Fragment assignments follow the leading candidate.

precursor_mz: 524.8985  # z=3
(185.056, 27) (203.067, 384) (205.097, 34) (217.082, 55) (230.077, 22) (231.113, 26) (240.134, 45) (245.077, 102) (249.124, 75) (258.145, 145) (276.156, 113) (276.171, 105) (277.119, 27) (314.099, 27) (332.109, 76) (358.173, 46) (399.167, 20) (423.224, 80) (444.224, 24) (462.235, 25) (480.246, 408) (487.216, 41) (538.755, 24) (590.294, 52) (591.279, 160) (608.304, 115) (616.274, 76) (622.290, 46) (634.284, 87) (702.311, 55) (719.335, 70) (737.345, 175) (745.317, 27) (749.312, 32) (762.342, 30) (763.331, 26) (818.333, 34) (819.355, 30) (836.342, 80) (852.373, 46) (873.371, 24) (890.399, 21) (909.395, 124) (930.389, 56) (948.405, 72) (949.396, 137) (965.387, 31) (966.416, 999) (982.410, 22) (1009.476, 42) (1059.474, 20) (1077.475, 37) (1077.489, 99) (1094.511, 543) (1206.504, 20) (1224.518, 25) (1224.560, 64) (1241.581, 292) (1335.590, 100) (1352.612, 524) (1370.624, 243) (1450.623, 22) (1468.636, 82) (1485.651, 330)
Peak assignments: 276.156 -> y2 +EK, 423.224 -> y3 +F, 480.246 -> y4 +G, 608.304 -> y5 +Q, 737.345 -> y6 +E, 852.373 -> y7 +D, 909.395 -> y8 +G, 966.416 -> y9 +G, 1094.511 -> y10 +K, 1241.581 -> y11 +F, 1370.624 -> y12 +E, 1485.651 -> y13 +D, 203.067 -> b2 +SD, 332.109 -> b3 +E, 836.342 -> b8, 965.387 -> b9 +E, 258.145 -> y2-H2O, 462.235 -> y4-H2O, 590.294 -> y5-H2O, 591.279 -> y5-NH3, 719.335 -> y6-H2O, 948.405 -> y9-H2O, 949.396 -> y9-NH3, 1077.489 -> y10-NH3, 538.755 -> y10-H2O^2+, 1224.560 -> y11-NH3, 1352.612 -> y12-H2O, 1468.636 -> y13-NH3, 185.056 -> b2-H2O, 314.099 -> b3-H2O, 818.333 -> b8-H2O, 205.097 -> internal-GF, 217.082 -> internal-DE-CO, 230.077 -> internal-GGD, 245.077 -> internal-DE, 249.124 -> internal-EF-CO, 276.171 -> internal-FK, 277.119 -> internal-EF, 358.173 -> internal-KGGD
Proposed sequence: SDEFKGGDEQGFEK [firm]
PTMs: none
Monoisotopic mass: 1571.6740 Da
Intensity explained: 86%
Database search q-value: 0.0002
Source protein: Protein PSP2 (PSP2, P50109)
Protein's organism: Saccharomyces cerevisiae
Stretches of unproven order: E13-K14

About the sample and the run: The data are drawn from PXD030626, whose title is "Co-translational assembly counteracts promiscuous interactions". The biological source of the sample is Saccharomyces cerevisiae. Conditions of this sample: material: affinity pull-down eluate. The sample was digested using trypsin. Spectrometer: Orbitrap Fusion Lumos. The peak lists were processed by MaxQuant, which moves fragments of known charge to their 1+ m/z.